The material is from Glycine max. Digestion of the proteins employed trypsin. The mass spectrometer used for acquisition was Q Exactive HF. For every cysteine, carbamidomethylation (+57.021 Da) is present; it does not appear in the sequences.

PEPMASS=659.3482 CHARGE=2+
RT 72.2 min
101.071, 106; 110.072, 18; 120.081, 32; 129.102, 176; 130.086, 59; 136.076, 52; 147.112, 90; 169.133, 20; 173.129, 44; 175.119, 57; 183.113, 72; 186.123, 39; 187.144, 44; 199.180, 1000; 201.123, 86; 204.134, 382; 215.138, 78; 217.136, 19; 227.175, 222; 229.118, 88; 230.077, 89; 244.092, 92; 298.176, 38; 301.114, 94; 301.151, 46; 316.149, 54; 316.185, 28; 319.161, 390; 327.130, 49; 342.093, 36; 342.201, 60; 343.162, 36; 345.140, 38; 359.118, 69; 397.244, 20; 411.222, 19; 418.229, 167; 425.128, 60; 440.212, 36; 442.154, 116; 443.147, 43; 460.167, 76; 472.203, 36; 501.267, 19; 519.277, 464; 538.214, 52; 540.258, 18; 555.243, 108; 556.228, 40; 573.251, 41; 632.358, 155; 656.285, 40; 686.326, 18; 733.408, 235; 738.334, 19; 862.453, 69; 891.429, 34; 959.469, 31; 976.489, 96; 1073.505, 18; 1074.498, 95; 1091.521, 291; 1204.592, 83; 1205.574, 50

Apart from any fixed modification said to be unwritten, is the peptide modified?
No.

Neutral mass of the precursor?
Subtract 1.00728 from the m/z and multiply the result by 2: 1316.682 Da.

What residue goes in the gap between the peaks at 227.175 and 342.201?
The residue mass of aspartate (D) is 115.027, which matches the gap of 115.026.

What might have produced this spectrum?
ILDNETITVDGK (99%)

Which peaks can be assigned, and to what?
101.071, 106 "none"; 110.072, 18 "none"; 120.081, 32 "none"; 129.102, 176 "y(1)-H2O"; 130.086, 59 "y(1)-NH3"; 136.076, 52 "none"; 147.112, 90 "y(1)"; 169.133, 20 "none"; 173.129, 44 "int(TV-CO)"; 175.119, 57 "none"; 183.113, 72 "int(TV-H2O)"; 186.123, 39 "y(2)-H2O"; 187.144, 44 "int(TI-CO)"; 199.180, 1000 "a(2)"; 201.123, 86 "int(TV)"; 204.134, 382 "y(2)"; 215.138, 78 "int(TI)"; 217.136, 19 "none"; 227.175, 222 "b(2)"; 229.118, 88 "int(LD)"; 230.077, 89 "int(DN)"; 244.092, 92 "int(NE)"; 298.176, 38 "int(TIT-H2O)"; 301.114, 94 "none"; 301.151, 46 "y(3)-H2O"; 316.149, 54 "int(TVD)"; 316.185, 28 "int(TIT)"; 319.161, 390 "y(3)"; 327.130, 49 "int(NET-H2O)"; 342.093, 36 "none"; 342.201, 60 "b(3)"; 343.162, 36 "int(LDN)"; 345.140, 38 "int(NET)"; 359.118, 69 "int(DNE)"; 397.244, 20 "none"; 411.222, 19 "none"; 418.229, 167 "y(4)"; 425.128, 60 "none"; 440.212, 36 "none"; 442.154, 116 "none"; 443.147, 43 "none"; 460.167, 76 "int(DNET)"; 472.203, 36 "int(LDNE)"; 501.267, 19 "y(5)-H2O"; 519.277, 464 "y(5)"; 538.214, 52 "none"; 540.258, 18 "none"; 555.243, 108 "none"; 556.228, 40 "none"; 573.251, 41 "none"; 632.358, 155 "y(6)"; 656.285, 40 "none"; 686.326, 18 "none"; 733.408, 235 "y(7)"; 738.334, 19 "none"; 862.453, 69 "y(8)"; 891.429, 34 "none"; 959.469, 31 "y(9)-NH3"; 976.489, 96 "y(9)"; 1073.505, 18 "y(10)-H2O"; 1074.498, 95 "y(10)-NH3"; 1091.521, 291 "y(10)"; 1204.592, 83 "none"; 1205.574, 50 "none"

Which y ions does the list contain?
y1, y2, y3, y4, y5, y6, y7, y8, y9 and y10.

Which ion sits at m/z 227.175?
The annotation at m/z 227.175 is b(2), which stands for the first 2 residues (IL), charge 1+.

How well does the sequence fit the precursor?
The deviation from the calculated m/z of 659.3485 is -0.4 ppm.

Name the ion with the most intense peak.
Peak at m/z 199.180, assigned a(2): the first 2 residues (IL), charge 1+, minus CO.